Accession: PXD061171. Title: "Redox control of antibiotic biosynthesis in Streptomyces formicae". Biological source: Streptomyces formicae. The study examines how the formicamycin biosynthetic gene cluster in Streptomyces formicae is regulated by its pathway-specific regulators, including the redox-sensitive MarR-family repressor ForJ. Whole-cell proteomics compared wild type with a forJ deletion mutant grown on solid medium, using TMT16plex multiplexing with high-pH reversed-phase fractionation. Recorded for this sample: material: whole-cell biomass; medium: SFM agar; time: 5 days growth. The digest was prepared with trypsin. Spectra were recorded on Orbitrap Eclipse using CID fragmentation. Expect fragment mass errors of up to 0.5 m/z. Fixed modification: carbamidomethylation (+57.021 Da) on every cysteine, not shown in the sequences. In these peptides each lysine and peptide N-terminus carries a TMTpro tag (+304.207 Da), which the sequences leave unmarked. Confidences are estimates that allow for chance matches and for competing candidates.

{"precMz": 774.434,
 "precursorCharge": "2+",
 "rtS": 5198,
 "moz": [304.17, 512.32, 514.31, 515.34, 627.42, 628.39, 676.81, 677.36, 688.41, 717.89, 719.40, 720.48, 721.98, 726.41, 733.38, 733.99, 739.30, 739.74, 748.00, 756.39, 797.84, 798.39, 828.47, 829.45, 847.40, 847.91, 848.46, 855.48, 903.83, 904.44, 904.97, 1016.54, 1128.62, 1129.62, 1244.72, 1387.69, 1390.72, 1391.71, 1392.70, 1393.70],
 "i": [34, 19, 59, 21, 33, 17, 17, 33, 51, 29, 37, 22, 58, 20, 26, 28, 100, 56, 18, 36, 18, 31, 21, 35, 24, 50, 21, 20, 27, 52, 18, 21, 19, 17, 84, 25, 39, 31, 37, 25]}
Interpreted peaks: y2 = 304.17, b2-18 = 514.31, b3-18 = 627.42, y8 or b6 = 1016.54, b8 = 1244.72
Possible sequences:
1. NLLLEELDER - 0.90
PTMs: only the fixed ones
Calculated mass: 1546.8527 Da
Explained intensity: 17%
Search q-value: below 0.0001
Species: Streptomyces formicae
Residues the ladder does not order: N1-D8, E9-R10